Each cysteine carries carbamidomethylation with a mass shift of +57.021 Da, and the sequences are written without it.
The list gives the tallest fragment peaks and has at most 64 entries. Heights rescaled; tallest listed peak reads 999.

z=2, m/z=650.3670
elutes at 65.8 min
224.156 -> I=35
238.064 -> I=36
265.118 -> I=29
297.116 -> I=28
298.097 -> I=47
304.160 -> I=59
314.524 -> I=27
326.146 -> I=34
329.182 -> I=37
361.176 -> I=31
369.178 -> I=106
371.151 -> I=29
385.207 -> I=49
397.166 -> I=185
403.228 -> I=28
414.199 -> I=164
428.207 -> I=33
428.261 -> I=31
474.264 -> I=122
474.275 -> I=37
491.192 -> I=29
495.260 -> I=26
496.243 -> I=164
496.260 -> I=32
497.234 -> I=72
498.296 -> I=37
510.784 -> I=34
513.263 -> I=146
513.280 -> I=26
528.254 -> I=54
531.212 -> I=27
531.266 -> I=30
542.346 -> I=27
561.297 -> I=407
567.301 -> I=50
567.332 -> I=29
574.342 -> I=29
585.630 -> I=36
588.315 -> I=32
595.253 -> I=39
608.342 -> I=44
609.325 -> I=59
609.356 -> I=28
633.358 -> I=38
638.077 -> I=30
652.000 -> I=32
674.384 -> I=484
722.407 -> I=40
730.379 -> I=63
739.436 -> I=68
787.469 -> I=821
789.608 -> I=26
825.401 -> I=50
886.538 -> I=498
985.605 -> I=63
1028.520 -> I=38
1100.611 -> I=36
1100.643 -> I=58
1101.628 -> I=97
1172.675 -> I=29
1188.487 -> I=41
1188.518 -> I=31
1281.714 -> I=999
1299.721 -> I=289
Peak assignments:
| m/z | ion |
|---|---|
| 297.12 | b3-H2O |
| 298.10 | b3-NH3 |
| 304.16 | y2 |
| 329.18 | y6-NH3++ |
| 361.18 | y3 |
| 385.21 | internal ADVV |
| 397.17 | b4-NH3 |
| 414.20 | b4 |
| 474.26 | y4 |
| 495.26 | b5-H2O |
| 496.24 | b5-NH3 |
| 513.26 | b5 |
| 561.30 | y5 |
| 608.34 | b6-H2O |
| 609.33 | b6-NH3 |
| 674.38 | y6 |
| 722.41 | b7-NH3 |
| 739.44 | b7 |
| 787.47 | y7 |
| 886.54 | y8 |
| 985.61 | y9 |
| 1100.64 | y10 |
| 1299.72 | prec |
Suggested sequence: QADVVILSIGER
Confidence: near certain
Mods: none | Mass error: +0.0 ppm | Matched intensity: 60% | Cleavages seen: 9 of 11 | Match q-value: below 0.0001 | Observed mass: 1298.719 Da

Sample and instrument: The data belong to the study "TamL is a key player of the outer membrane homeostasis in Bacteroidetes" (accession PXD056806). Sample organism: Flavobacterium johnsoniae. Recorded for this sample: medium: CYE medium. The proteins were cleaved with trypsin. Measured on timsTOF Pro.